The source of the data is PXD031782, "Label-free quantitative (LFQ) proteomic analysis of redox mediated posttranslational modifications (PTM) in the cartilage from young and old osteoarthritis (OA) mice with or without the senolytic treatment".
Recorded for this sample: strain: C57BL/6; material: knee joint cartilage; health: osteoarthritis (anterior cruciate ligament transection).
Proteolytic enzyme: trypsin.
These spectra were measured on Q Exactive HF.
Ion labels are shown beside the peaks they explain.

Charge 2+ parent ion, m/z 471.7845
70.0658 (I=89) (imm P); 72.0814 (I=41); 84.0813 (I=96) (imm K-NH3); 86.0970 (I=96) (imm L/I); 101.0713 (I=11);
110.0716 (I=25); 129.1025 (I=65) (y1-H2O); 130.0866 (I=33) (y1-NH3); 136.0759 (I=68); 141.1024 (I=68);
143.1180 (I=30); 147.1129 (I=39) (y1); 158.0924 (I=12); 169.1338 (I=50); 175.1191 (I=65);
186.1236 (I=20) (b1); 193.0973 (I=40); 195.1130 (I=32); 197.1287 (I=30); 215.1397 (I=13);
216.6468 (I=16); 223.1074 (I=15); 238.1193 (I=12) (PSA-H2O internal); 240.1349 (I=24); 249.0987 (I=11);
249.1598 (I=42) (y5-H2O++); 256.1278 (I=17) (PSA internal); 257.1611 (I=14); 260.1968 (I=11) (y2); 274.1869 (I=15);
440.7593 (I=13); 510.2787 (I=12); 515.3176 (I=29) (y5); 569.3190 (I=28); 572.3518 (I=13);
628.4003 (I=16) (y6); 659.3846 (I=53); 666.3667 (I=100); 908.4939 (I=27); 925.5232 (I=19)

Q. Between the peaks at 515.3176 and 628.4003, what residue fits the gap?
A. Measured gap 113.0827 versus residue mass 113.0841: a match to leucine or isoleucine (L/I).

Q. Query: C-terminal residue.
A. K = lysine.

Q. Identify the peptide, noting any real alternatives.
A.
1. (cam)-KELPSALK [good, 90%]

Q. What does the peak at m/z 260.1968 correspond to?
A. At m/z 260.1968: y2, corresponding to the last 2 residues (LK), charge 1+.

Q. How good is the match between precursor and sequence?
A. The theoretical value, m/z 471.7846, yields a relative error of -0.1 ppm.